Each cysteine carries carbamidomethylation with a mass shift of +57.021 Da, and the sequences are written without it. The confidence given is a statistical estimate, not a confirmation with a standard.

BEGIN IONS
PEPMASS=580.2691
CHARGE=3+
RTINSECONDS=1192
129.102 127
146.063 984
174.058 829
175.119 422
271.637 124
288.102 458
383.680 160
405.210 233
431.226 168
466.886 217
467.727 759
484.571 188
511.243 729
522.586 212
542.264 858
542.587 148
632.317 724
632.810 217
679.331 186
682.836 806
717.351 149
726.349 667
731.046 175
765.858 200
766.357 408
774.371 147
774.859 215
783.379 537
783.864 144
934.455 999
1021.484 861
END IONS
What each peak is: 175.119: y1 +R, 405.210: y3 +TE, 542.264: y4 +H, 271.637: y4++, 679.331: y5 +H, 766.357: y6 +S, 383.680: y6++, 934.455: y8 +PA, 467.727: y8++, 1021.484: y9 +S, 511.243: y9++, 632.317: y10++ +K[GG], 682.836: y11++ +T, 726.349: y12++ +S, 484.571: y12+++, 783.379: y13++ +N, 522.586: y13+++, 174.058: b1 +[Acetyl]-M, 288.102: b2 +N, 717.351: y12-H2O++, 774.371: y13-H2O++, 774.859: y13-NH3++, 146.063: a1, 431.226: int(STK[GG])
Possible sequences: {"[Acetyl]-MNSTK[GG]SPASHHTER": "99%"}
Chemical formula: C69H111N25O26S; Mass error: +0.1 ppm; Explained intensity: 91%; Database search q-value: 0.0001; Source protein: C-type lectin domain family 4 member E (Clec4e, Q9R0Q8); Location: 1-14; Taxon: Mus musculus

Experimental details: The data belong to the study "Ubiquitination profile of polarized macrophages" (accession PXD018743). Source species: Mus musculus. Experimental condition: material: macrophages; treatment: lipopolysaccharide; extract: K-ε-GG ubiquitin remnant peptide enrichment. Proteolysis was carried out with trypsin. Setup: Q Exactive, HCD.